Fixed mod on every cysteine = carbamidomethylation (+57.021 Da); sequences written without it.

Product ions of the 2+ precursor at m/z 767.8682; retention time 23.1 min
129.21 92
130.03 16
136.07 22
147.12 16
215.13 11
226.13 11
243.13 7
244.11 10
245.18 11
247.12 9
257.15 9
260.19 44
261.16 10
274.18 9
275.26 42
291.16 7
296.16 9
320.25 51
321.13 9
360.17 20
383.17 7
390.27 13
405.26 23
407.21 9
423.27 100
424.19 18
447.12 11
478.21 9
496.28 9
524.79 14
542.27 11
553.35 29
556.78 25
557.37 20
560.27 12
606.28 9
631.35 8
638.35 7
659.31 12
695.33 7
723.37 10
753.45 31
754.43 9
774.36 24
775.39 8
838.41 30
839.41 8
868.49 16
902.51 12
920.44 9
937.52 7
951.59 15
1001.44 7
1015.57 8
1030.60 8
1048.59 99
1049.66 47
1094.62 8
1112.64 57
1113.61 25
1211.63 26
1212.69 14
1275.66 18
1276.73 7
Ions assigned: 423.27 = b3, 129.21 = y1-18, 1112.64 = y9, 260.19 = b2, 275.26 = y2, 753.45 = y6, 553.35 = y4, 556.78 = y9^2+, 1113.61 = y9 M+1, 405.26 = b3-18, 136.07 = immonium Y, 424.19 = b3 M+1, 1275.66 = y10, 868.49 = y7, 147.12 = y1, 390.27 = y3, 257.15 = y2-18, 754.43 = y6 M+1, 1015.57 = y8, 1094.62 = y9-18, 243.13 = b2-17, 1276.73 = y10 M+1, 638.35 = y10^2+
Ranking:
* MKYPM[+15.9949]DSIYDKK	firm, 99%
PTMs: oxidation on M5; Monoisotopic mass: 1533.7207 Da; Precursor mass error: +0.7 ppm; Intensity explained: 49%; Cleavages seen: 9 of 11; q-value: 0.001; Observed mass: 1533.722 Da

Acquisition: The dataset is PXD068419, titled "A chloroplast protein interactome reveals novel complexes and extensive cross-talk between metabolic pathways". The sample originates from Chlamydomonas reinhardtii. Conditions of this sample: material: cells; genotype: expressing Venus-3xFLAG-tagged chloroplast protein; treatment: anti-FLAG affinity purification; medium: TP medium, air bubbling, 150 umol photons m-2 s-1 light; extract: FLAG pull-down eluate, in-gel tryptic digest. Cleaved with trypsin. The instrument used was Orbitrap Fusion Lumos. Fragment m/z values are accurate only to about 0.5.